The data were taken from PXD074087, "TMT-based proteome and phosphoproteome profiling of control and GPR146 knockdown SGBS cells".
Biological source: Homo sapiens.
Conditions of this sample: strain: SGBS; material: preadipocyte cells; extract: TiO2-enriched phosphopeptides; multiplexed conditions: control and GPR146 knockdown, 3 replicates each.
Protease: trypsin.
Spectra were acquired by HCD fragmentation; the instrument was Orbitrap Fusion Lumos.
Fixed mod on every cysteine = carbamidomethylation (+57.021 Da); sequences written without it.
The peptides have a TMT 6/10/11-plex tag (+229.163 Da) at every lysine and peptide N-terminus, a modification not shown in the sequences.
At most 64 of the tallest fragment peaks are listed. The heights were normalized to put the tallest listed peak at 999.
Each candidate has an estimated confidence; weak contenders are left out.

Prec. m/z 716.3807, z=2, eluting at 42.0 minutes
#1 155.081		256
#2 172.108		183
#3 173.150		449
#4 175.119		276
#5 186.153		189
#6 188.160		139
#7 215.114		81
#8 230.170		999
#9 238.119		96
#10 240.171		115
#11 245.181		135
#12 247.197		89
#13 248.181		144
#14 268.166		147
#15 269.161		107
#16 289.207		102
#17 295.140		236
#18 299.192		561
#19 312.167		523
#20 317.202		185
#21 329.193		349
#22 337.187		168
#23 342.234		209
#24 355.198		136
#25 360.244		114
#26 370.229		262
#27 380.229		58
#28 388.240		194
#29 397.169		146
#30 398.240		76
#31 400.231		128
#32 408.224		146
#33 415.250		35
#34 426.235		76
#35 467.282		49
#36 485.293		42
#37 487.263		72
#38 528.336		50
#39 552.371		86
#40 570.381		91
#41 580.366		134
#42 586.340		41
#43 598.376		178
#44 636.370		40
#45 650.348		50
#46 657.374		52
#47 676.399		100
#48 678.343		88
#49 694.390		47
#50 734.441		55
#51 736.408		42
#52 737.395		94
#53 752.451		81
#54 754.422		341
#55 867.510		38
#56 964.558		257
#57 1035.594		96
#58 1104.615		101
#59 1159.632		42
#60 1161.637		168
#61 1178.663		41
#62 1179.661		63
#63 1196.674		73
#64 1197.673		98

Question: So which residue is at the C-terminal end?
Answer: Arginine, written R.

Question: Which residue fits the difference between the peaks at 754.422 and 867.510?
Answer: Subtraction gives 113.088, which matches the residue mass of leucine or isoleucine (L/I) (113.084).

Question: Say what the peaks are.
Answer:
175.119 → y1
215.114 → y2-NH3
230.170 → tag ion
268.166 → int. LPG
312.167 → y3-NH3
329.193 → y3
355.198 → int. PGLS
370.229 → b2-H3PO4
397.169 → b1
400.231 → y4
426.235 → int. PGLSA
467.282 → b3-H3PO4
487.263 → y5
580.366 → b4-H3PO4
650.348 → a4
657.374 → y7
678.343 → b4
734.441 → b6-H3PO4
736.408 → y8-H2O
737.395 → y8-NH3
754.422 → y8
867.510 → y9
964.558 → y10
1035.594 → y11

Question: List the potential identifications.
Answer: S[Phospho]APLPGLSAPGR (99%)

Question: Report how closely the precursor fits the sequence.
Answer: The theoretical value, m/z 716.3816, yields a relative error of -1.2 ppm.

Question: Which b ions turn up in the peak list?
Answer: b1 and b4.